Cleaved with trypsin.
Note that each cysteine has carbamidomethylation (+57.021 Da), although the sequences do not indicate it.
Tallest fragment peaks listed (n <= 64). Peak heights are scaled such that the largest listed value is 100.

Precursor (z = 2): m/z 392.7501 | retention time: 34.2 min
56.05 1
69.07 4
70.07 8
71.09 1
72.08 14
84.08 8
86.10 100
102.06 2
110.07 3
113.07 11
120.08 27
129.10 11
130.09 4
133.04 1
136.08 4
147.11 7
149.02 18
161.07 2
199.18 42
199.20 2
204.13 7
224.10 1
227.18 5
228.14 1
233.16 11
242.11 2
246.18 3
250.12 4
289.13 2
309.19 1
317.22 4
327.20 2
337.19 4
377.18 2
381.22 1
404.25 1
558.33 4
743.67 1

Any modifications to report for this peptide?
Nope.

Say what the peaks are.
70.07 Imm-P | 84.08 Imm-K-NH3 | 86.10 Imm-L/I | 129.10 y1-H2O | 130.09 y1-NH3 | 147.11 y1 | 199.18 a2 | 204.13 y2 | 224.10 internal GPS-H2O | 227.18 b2 | 242.11 internal GPS | 317.22 y3 | 327.20 y7-H2O^2 | 404.25 y4 | 558.33 y6

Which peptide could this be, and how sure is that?
IIGPSLGK - 99%

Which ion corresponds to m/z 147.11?
The peak at m/z 147.11 is assigned to y1, which represents the last residue (K), charge 1+.

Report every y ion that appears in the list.
y1, y2, y3, y4 and y6.

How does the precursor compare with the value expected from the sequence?
Expected m/z 392.7500; deviation +0.3 ppm.

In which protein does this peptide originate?
Protein translocase subunit SecD (secD, O26074, Helicobacter pylori), residues 342 to 349.